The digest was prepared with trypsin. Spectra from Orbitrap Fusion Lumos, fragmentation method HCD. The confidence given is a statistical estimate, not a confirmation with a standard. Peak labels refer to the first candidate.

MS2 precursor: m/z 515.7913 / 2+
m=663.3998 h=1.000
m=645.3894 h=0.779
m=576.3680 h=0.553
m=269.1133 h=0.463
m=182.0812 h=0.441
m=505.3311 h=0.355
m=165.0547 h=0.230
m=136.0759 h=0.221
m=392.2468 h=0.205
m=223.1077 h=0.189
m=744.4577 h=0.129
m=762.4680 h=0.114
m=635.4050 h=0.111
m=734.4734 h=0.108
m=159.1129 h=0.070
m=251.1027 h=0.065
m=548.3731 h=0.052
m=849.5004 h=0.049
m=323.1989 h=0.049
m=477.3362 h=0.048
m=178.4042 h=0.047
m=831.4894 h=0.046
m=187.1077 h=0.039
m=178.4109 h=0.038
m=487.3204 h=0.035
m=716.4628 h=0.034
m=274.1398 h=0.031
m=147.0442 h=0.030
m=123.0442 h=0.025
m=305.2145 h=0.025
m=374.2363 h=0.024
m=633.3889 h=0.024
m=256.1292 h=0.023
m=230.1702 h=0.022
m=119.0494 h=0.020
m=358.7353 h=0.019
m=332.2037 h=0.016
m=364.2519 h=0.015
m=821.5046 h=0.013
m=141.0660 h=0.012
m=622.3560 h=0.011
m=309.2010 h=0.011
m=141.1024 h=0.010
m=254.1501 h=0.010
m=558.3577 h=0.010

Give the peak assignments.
[(136.0759, "Imm-Y"), (159.1129, "int(SV-CO)"), (182.0812, "y1"), (187.1077, "int(SV)"), (251.1027, "y2-H2O"), (256.1292, "int(SVS-H2O)"), (269.1133, "y2"), (274.1398, "int(SVS)"), (305.2145, "whole tag"), (364.2519, "a1"), (392.2468, "b1"), (477.3362, "a2"), (487.3204, "b2-H2O"), (505.3311, "b2"), (548.3731, "a3"), (558.3577, "b3-H2O"), (576.3680, "b3"), (635.4050, "a4"), (645.3894, "b4-H2O"), (663.3998, "b4"), (734.4734, "a5"), (744.4577, "b5-H2O"), (762.4680, "b5"), (821.5046, "a6"), (831.4894, "b6-H2O"), (849.5004, "b6")]

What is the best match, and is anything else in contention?
(+304.21)-SLASVSY
Match probability: 99%

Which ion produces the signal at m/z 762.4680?
Peak m/z 762.4680 -> b5: the first 5 residues (SLASV), charge 1+.

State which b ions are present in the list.
b1, b2, b3, b4, b5 and b6.

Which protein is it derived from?
ATP-dependent RNA helicase DDX50 (DDX50, Q9BQ39), residues 533 to 539.

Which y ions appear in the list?
y1 and y2.